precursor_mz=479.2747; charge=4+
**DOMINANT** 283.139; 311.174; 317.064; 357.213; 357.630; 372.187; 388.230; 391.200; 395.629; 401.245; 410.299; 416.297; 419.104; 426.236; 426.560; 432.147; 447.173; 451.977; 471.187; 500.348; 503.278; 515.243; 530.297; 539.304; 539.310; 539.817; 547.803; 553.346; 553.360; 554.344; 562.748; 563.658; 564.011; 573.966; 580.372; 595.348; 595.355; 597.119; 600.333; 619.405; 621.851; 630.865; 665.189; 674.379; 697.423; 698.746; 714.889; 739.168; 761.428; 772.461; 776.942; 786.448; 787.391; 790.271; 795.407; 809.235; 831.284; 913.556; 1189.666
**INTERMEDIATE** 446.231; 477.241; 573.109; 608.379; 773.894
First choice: DLPGALSALSDLHAHKLR (highly likely, 90%)
Formula: C84H140N26O25
Precursor mass error: +11.2 ppm
Backbone bonds with an ion: 6 of 17
Marked peaks:
- 416.297: y3
- 553.360: y4
- 1189.666: y10
- 595.348: y10^2+
- 630.865: y11^2+
- 674.379: y12^2+
- 530.297: y15^3+
- 621.851: y11-18^2+
- 786.448: y15-17^2+

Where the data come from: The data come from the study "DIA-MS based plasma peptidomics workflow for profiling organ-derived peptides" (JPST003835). The sample under study is from Mus musculus. Conditions of this sample: material: liver; extract: endogenous peptide extract. A protease was not used on the sample before the peptides were measured. Spectra from timsTOF HT.